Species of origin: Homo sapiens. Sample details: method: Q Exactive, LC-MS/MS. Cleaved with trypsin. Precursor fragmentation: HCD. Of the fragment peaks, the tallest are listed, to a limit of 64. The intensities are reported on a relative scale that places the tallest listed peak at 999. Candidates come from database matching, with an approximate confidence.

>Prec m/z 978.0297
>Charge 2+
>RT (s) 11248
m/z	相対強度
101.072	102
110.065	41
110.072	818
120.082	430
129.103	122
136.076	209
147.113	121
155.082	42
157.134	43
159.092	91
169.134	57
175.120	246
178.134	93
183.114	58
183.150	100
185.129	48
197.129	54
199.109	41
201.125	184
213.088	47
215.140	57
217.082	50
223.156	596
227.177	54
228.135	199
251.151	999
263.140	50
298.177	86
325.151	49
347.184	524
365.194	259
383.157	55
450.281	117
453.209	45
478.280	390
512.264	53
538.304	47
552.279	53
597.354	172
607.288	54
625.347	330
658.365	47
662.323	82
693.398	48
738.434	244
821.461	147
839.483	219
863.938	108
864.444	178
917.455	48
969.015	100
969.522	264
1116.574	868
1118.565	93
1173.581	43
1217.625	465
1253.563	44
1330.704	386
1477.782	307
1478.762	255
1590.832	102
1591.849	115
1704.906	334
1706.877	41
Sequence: HLNLFLTPGLLEAETMR
Estimated probability: 0.99
Could also be: -
Formula: C88H143N23O25S | Precursor error: +5.2 ppm | Intensity explained: 74% | Source protein: Inositol 1,4,5-trisphosphate-gated calcium channel ITPR2 (ITPR2, Q14571) | Species: Homo sapiens | Measured neutral mass: 1954.045 Da
What each peak is:
| m/z | ion |
|---|---|
| 110.072 | imm. H |
| 120.082 | imm. F |
| 155.082 | int(PG) |
| 175.120 | y1 |
| 197.129 | int(LT-H2O) |
| 199.109 | int(TP) |
| 215.140 | int(LT) |
| 223.156 | a2 |
| 227.177 | int(LL) |
| 228.135 | int(LN) |
| 251.151 | b2 |
| 347.184 | b3-H2O |
| 365.194 | b3 |
| 450.281 | a4 |
| 478.280 | b4 |
| 597.354 | a5 |
| 607.288 | y5 |
| 625.347 | b5 |
| 738.434 | b6 |
| 821.461 | b7-H2O |
| 839.483 | b7 |
| 969.015 | p-H2O++ |
| 969.522 | p-NH3++ |
| 1116.574 | y10 |
| 1217.625 | y11 |
| 1330.704 | y12 |
| 1477.782 | y13 |
| 1704.906 | y15 |